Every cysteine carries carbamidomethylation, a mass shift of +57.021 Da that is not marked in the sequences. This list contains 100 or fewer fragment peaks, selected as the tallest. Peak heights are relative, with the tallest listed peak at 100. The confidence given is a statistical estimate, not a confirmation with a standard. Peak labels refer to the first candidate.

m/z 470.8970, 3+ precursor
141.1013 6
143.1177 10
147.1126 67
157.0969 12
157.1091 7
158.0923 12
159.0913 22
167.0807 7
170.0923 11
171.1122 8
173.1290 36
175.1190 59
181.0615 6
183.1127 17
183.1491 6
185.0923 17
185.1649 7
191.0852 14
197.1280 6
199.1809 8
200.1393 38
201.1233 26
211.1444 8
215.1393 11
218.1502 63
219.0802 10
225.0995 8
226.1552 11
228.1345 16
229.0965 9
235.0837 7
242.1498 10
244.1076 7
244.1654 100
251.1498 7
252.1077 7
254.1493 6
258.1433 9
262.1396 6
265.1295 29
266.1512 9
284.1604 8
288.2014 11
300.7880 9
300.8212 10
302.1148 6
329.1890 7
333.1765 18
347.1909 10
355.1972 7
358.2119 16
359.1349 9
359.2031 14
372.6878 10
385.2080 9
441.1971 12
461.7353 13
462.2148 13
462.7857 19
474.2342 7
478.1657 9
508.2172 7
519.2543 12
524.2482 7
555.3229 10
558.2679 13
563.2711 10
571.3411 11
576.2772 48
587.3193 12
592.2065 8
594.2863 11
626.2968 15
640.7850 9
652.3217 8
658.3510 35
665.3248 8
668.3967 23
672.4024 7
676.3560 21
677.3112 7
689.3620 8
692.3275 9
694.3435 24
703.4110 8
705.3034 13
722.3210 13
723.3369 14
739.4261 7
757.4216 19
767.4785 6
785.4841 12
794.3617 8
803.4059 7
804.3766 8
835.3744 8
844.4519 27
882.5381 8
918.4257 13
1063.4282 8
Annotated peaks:
147.1126: y1+
218.1502: y2+
333.1765: y3+
519.2543: y4+
576.2772: y5+
689.3620: y6+
803.4059: y7+
918.4257: y8+
242.1498: b2+
722.3210: b6+
200.1393: y2-H2O+
201.1233: y2-NH3+
558.2679: y5-H2O+
640.7850: y11-NH3++
359.1349: internal GWD
159.0913: Imm-W
Candidate peptides:
#1 IQNHDNLGWDAK [99%]
Mods: none
Chemical formula: C61H91N19O20
Matched intensity: 26%
Backbone bonds with an ion: 9 of 11
Protein match: Iron-sulfur clusters transporter ABCB7, mitochondrial (Abcb7, Q704E8)
Residues: 712-723
Species: Rattus norvegicus
Measured neutral mass: 1409.669 Da
Residues the ladder does not order: I1-Q2, N3-H4

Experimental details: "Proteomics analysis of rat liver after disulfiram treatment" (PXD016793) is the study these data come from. The sample is from Rattus norvegicus. Conditions of this sample: strain: Sprague-Dawley; material: liver; treatment: none (standard diet alone); dose: 0 mg/kg body weight; medium: standard diet; time: 12 weeks. The protease used was trypsin. Spectra were acquired by HCD fragmentation; the instrument was Q Exactive.